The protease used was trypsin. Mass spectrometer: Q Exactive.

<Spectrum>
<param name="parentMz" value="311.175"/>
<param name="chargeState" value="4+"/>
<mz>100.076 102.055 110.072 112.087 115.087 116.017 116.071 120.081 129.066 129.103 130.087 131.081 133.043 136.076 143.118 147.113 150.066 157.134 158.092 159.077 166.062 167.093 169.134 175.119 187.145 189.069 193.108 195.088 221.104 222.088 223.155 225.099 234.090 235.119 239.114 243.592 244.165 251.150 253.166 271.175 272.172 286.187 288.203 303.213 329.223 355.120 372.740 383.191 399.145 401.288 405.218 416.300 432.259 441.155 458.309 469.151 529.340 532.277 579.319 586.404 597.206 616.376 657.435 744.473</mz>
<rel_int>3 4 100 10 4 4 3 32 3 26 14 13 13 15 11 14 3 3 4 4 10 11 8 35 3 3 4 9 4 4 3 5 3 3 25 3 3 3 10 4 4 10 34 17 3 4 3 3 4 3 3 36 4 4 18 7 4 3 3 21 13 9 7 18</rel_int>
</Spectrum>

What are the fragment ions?
- y1+ +K, 147.11
- y2+ +R, 303.21
- y3+ +I, 416.30
- y5+ +GL, 586.40
- y6+ +A, 657.44
- y6++, 329.22
- y7+ +S, 744.47
- y7++, 372.74
- y1-H2O+, 129.10
- y1-NH3+, 130.09
- y2-NH3+, 286.19
- y8-H2O++, 432.26
- internal C(+57.02)TH, 399.15
- H immonium, 110.07
- R-NH3 immonium, 112.09
- C(cam) immonium, 133.04

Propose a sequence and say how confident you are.
  VC(+57.02)THSAGLIRK: very high

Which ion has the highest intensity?
m/z 110.072, ion H immonium, the immonium ion of histidine.